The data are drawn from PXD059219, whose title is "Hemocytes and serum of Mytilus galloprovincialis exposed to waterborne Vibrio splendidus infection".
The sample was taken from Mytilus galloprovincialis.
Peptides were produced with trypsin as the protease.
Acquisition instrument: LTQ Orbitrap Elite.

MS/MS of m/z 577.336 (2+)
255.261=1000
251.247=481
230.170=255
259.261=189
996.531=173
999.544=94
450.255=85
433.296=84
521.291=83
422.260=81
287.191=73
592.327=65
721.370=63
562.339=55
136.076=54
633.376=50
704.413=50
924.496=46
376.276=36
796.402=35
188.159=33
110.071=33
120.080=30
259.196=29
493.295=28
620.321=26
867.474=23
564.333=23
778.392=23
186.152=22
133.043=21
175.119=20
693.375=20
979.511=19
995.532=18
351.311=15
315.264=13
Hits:
#1 [+229.1629]-GYAAGEK[+229.1629] (prob. 75%)
#2 [+229.1629]-GYAAEGK[+229.1629] (prob. 25%)
These differ by one swap of neighbours.
Measured neutral mass: 1152.657 Da
Peak labels (first sequence): y1 at 376.28, y3 at 562.34, y4 at 633.38, y5 at 704.41, y6 at 867.47, b1 at 287.19, b2 at 450.26, b3 at 521.29, b4 at 592.33, b6 at 778.39, a1 at 259.20, a2 at 422.26, a3 at 493.30, a4 at 564.33, imm Y at 136.08, whole tag at 230.17